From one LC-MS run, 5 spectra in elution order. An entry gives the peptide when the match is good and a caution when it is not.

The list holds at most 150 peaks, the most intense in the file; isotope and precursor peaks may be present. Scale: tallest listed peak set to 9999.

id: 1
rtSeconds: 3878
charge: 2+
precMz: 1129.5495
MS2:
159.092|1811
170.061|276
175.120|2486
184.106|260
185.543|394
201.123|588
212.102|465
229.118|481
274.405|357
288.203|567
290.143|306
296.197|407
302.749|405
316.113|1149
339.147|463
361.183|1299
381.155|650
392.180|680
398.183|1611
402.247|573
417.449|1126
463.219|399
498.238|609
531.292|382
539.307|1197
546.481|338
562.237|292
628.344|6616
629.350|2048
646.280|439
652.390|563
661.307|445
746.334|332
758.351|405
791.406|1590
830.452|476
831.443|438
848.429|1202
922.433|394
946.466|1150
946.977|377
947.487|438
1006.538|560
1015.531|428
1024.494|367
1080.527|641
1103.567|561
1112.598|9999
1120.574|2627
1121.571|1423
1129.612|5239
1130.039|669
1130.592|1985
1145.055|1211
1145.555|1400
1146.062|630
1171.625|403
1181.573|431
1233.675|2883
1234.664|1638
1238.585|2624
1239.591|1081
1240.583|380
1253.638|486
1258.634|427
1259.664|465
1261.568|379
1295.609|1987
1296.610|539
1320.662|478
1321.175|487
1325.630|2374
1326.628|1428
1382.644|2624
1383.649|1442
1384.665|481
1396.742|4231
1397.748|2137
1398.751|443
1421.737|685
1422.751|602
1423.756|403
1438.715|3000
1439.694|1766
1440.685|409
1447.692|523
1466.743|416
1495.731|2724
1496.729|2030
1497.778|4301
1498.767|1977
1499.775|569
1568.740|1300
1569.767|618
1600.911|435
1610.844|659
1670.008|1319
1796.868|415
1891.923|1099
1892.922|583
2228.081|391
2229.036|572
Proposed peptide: AEDMSNLTYLND[Dehydrated]ASVLHNLR
Posterior probability: 70%
Runners-up: AEDMSNLTYLNDAS[Dehydrated]VLHNLR, 15%
Positional isomers that this scan does not fully resolve.
Precursor neutral mass: 2257.084 Da
Peaks accounted for under the best match: 175.120 (y1), 288.203 (y2), 316.113 (b3), 402.247 (y3), 539.307 (y4), 652.390 (y5), 1006.538 (y9), 1103.567 (y10-NH3), 1120.574 (y10), 1121.571 (y10 iso1), 1233.675 (y11), 1396.742 (y12), 1397.748 (y12 iso1), 1398.751 (y12 iso2), 1497.778 (y13), 1610.844 (y14)

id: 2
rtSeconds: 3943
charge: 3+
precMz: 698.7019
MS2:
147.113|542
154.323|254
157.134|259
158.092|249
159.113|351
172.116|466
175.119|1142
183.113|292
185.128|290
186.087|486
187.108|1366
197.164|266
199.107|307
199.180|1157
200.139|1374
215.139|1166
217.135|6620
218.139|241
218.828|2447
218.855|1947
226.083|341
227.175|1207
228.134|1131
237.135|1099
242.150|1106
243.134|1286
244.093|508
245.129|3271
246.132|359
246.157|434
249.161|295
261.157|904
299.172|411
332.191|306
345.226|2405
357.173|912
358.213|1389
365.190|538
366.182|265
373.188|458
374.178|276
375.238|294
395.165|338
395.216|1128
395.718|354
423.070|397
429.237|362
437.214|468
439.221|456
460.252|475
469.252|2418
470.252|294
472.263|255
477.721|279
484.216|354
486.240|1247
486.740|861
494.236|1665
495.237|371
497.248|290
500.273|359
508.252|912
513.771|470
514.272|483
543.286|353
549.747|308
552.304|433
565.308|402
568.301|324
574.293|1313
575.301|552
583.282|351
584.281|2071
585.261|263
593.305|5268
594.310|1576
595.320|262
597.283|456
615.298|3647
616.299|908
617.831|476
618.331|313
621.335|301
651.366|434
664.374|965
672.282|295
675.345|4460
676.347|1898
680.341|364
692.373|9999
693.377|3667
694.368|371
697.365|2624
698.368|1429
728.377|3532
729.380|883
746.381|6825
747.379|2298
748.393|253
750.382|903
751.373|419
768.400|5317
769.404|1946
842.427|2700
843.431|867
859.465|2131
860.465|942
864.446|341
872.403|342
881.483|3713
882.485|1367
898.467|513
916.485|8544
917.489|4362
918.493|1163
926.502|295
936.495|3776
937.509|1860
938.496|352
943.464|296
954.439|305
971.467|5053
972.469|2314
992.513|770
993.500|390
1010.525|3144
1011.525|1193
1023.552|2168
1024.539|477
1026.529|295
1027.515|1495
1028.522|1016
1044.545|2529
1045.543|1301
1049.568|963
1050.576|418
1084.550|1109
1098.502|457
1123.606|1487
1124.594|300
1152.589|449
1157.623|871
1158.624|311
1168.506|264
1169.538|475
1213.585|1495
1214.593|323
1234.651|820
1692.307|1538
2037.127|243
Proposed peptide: K[Carboxymethyl]LEADINELEIALDHANK
Posterior probability: 40%
Precursor neutral mass: 2093.084 Da
Peaks accounted for: 147.113 (y1), 159.113 (a1), 261.157 (y2), 332.191 (y3), 429.237 (b3), 437.214 (int(ALDH)), 469.252 (y4), 470.252 (y4 iso1), 477.721 (b8-NH3²⁺), 486.240 (b8²⁺), 486.740 (b8²⁺ iso1), 497.248 (y9-NH3²⁺), 500.273 (b4), 584.281 (y5), 597.283 (b5-H2O), 615.298 (b5), 616.299 (b5 iso1), 617.831 (y11-H2O²⁺), 618.331 (y11-H2O²⁺ iso1), 675.345 (y12-NH3²⁺), 680.341 (y6-NH3), 728.377 (b6), 729.380 (b6 iso1), 750.382 (y7-H2O), 751.373 (y7-NH3), 768.400 (y7), 769.404 (y7 iso1), 842.427 (b7), 843.431 (b7 iso1), 864.446 (y8-NH3), 881.483 (y8), 882.485 (y8 iso1), 954.439 (b8-NH3), 971.467 (b8), 972.469 (b8 iso1), 992.513 (y9-H2O), 993.500 (y9-NH3), 1010.525 (y9), 1011.525 (y9 iso1), 1084.550 (b9), 1123.606 (y10), 1213.585 (b10), 1214.593 (b10 iso1), 1234.651 (y11-H2O)

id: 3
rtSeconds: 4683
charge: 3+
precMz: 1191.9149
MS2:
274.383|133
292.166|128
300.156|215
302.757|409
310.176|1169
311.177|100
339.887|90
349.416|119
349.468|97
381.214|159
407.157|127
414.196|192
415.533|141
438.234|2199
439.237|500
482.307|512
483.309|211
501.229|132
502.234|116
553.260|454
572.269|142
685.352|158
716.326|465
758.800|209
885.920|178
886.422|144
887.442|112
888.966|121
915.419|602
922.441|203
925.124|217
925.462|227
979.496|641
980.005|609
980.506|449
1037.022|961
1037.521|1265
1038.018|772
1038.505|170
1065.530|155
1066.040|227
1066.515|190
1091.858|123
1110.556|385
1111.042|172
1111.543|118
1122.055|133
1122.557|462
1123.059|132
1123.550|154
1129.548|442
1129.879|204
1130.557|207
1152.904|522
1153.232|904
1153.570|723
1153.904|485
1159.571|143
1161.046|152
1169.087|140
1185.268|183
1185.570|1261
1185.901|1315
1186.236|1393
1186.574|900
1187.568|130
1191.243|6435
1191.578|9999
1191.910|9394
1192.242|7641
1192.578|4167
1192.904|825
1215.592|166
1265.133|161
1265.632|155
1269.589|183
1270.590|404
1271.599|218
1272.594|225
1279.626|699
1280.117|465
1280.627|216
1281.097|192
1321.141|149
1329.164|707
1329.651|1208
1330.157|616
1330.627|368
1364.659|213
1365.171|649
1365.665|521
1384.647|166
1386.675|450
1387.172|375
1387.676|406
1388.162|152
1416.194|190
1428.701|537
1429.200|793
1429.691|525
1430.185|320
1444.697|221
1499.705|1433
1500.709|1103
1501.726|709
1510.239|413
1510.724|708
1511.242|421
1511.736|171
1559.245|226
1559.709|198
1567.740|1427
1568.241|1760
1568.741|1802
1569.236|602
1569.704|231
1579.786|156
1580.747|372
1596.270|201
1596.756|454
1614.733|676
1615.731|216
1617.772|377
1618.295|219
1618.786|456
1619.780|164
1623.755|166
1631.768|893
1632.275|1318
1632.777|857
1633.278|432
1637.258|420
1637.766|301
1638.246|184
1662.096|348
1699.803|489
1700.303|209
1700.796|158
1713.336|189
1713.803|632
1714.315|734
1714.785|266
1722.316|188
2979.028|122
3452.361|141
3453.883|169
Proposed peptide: DALNSALDDELARDDRVFILGEEVAQYDGAYK as its M+2 isotope
Posterior probability: 98%
Bonds covered: 24 of 31
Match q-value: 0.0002
Taxon: Drosophila melanogaster
Precursor neutral mass: 3572.723 Da (M+2 peak)
Peaks accounted for: 292.166 (y2-H2O), 300.156 (b3), 310.176 (y2), 311.177 (y2 iso1), 381.214 (y3), 407.157 (int(QYD)), 414.196 (b4), 438.234 (y4), 439.237 (y4 iso1), 501.229 (b5), 502.234 (b5 iso1), 553.260 (y5), 572.269 (b6), 685.352 (b7), 716.326 (y6), 885.920 (b16²⁺), 886.422 (b16²⁺ iso1), 915.419 (b9), 979.496 (y17²⁺), 980.005 (y17²⁺ iso1), 980.506 (y17²⁺ iso2), 1037.022 (y18²⁺), 1037.521 (y18²⁺ iso1), 1038.018 (y18²⁺ iso2), 1065.530 (b19²⁺), 1066.040 (b19²⁺ iso1), 1122.055 (b20²⁺), 1122.557 (b20²⁺ iso1), 1123.059 (b20²⁺ iso2), 1152.904 (y31³⁺), 1153.232 (y31³⁺ iso1), 1153.570 (y31³⁺ iso2), 1153.904 (y31³⁺ iso3), 1185.570 (prec-NH3³⁺), 1185.901 (prec-NH3³⁺ iso1), 1186.236 (prec-NH3³⁺ iso2), 1186.574 (prec-NH3³⁺ iso3), 1191.243 (prec³⁺), 1191.578 (prec³⁺ iso1), 1191.910 (prec³⁺ iso2), 1192.242 (prec³⁺ iso3), 1272.594 (y11), 1279.626 (b23²⁺), 1280.117 (b23²⁺ iso1), 1280.627 (b23²⁺ iso2), 1329.164 (b24²⁺), 1364.659 (b25²⁺), 1365.171 (b25²⁺ iso1), 1365.665 (b25²⁺ iso2), 1384.647 (b13), 1386.675 (y24²⁺), 1387.172 (y24²⁺ iso1), 1387.676 (y24²⁺ iso2), 1428.701 (b26²⁺), 1429.200 (b26²⁺ iso1), 1429.691 (b26²⁺ iso2), 1430.185 (b26²⁺ iso3), 1499.705 (b14), 1500.709 (b14 iso1), 1510.239 (b27²⁺), 1559.245 (b28-NH3²⁺), 1567.740 (b28²⁺), 1568.241 (b28²⁺ iso1), 1568.741 (b28²⁺ iso2), 1569.236 (b28²⁺ iso3), 1579.786 (y28²⁺), 1596.270 (b29²⁺), 1614.733 (b15), 1615.731 (b15 iso1), 1631.768 (b30²⁺), 1632.275 (b30²⁺ iso1), 1632.777 (b30²⁺ iso2), 1633.278 (b30²⁺ iso3), 1713.336 (b31²⁺)

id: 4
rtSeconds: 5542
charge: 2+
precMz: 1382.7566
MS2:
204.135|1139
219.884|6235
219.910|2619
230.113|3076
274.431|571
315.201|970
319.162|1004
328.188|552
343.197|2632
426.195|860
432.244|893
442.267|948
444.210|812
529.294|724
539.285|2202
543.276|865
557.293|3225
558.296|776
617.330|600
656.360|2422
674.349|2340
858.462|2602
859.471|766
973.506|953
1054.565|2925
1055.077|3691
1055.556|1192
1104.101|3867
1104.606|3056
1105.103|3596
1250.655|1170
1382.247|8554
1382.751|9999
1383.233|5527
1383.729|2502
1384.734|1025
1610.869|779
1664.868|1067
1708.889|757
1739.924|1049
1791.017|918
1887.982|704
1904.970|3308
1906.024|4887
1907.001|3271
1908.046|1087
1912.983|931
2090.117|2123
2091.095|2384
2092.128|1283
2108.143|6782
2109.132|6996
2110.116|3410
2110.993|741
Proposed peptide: TGAIVDVPVGDELLGRVVDALGNAIDGK as its M+1 isotope
Posterior probability: 90%
Bonds covered: 12 of 27
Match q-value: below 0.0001
Taxon: Drosophila melanogaster
Precursor neutral mass: 2763.499 Da (M+1 peak)
Peaks accounted for: 204.135 (y2), 230.113 (b3), 315.201 (a4), 319.162 (y3), 328.188 (int(IVD)), 343.197 (b4), 432.244 (y4), 442.267 (b5), 529.294 (a6), 539.285 (b6-H2O), 557.293 (b6), 558.296 (b6 iso1), 617.330 (y6), 656.360 (b7), 674.349 (y7), 858.462 (y9), 859.471 (y9 iso1), 973.506 (y10), 1054.565 (y21²⁺), 1104.101 (y22²⁺), 1104.606 (y22²⁺ iso1), 1105.103 (y22²⁺ iso2), 1382.247 (prec²⁺), 1382.751 (prec²⁺ iso1), 1791.017 (b18), 1887.982 (b19-H2O), 1906.024 (b19), 2090.117 (b21), 2091.095 (y21-NH3), 2108.143 (y21), 2109.132 (y21 iso1)

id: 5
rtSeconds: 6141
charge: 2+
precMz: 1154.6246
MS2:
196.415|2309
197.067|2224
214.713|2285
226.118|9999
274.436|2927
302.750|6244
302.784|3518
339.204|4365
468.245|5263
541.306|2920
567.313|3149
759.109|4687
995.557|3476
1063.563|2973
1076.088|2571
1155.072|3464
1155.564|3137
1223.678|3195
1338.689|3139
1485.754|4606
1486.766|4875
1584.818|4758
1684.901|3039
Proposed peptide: GVPQIEVVFDIDANGIVHVSAK as its M+1 isotope
Posterior probability: 90%
Bonds covered: 7 of 21
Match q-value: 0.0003
Taxon: Drosophila melanogaster
Precursor neutral mass: 2307.235 Da (M+1 peak)
Peaks accounted for: 468.245 (int(PQIE)), 541.306 (y5), 567.313 (int(PQIEV)), 995.557 (y10), 1076.088 (y20²⁺), 1223.678 (y12), 1338.689 (y13), 1485.754 (y14), 1486.766 (y14 iso1), 1584.818 (y15)

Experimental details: The analysed material came from Drosophila melanogaster. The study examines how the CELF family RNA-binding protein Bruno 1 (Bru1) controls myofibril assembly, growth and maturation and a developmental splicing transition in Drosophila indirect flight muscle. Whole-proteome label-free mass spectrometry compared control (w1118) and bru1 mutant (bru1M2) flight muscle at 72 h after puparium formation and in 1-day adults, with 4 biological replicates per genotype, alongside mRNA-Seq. Conditions of this sample: material: flight muscle. The digest was prepared with trypsin. Acquisition: HCD on Q Exactive HF.